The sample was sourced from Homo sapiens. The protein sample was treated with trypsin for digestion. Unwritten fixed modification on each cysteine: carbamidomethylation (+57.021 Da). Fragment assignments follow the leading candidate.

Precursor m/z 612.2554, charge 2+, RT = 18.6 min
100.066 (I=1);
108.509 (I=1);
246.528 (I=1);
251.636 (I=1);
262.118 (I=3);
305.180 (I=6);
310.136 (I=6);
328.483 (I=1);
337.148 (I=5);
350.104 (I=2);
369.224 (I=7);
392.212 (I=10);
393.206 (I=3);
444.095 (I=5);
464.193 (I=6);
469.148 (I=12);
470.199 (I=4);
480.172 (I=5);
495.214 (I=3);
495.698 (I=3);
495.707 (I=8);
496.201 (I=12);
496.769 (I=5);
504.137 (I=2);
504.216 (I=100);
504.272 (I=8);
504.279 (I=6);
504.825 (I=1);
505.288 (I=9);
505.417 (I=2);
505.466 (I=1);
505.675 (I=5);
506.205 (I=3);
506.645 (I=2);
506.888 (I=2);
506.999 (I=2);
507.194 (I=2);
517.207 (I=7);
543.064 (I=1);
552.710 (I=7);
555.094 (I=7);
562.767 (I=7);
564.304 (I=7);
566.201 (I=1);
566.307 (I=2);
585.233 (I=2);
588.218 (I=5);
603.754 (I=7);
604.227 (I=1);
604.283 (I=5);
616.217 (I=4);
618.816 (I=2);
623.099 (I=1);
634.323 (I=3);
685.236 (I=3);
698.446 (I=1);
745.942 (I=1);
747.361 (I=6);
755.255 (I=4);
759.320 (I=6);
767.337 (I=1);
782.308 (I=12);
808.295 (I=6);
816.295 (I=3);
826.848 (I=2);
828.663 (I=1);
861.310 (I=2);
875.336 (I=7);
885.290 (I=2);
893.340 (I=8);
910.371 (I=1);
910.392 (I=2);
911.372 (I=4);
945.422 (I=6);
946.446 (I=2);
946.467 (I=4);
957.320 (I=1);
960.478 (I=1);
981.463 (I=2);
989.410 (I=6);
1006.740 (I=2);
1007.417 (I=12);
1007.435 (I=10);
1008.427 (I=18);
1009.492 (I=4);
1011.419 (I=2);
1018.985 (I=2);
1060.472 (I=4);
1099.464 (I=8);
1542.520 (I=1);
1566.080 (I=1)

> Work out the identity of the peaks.
m/z 305.180: y3
m/z 392.212: y4
m/z 782.308: y6
m/z 910.371: y7
m/z 1007.417: y8
m/z 504.216: y8++
m/z 893.340: y7-NH3
m/z 989.410: y8-H2O
m/z 495.214: y8-H2O++
m/z 495.698: y8-NH3++
m/z 469.148: int. PQY(ph)
m/z 616.217: int. PQY(ph)F

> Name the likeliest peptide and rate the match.
  SEPQY(ph)FSSAK (firm)

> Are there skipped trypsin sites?
Zero.